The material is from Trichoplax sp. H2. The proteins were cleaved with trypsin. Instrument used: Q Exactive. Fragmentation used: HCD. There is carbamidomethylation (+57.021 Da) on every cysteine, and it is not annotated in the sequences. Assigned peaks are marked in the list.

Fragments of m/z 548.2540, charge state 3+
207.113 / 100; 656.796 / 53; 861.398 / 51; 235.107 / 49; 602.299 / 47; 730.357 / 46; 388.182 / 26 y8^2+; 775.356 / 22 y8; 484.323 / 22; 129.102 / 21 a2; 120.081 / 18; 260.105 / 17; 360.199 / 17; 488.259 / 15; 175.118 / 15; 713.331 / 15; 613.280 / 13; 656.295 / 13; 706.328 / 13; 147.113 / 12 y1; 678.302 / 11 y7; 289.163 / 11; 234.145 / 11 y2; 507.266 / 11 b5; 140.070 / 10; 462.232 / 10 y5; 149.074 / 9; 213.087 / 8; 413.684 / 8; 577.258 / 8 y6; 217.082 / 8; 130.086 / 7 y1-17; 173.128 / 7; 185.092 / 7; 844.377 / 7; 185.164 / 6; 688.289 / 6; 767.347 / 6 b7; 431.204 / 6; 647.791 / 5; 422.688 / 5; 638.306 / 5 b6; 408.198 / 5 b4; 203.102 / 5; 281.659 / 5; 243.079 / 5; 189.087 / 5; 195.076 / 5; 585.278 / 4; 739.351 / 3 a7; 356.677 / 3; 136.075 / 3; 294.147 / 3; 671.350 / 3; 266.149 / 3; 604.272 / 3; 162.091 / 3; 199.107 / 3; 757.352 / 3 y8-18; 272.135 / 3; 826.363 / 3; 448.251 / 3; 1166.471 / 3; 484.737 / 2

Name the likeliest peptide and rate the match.
* VGHNVMETPTDGNGSK [firm]

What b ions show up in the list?
b4, b5, b6 and b7.

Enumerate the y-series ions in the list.
y1, y2, y5, y6, y7 and y8.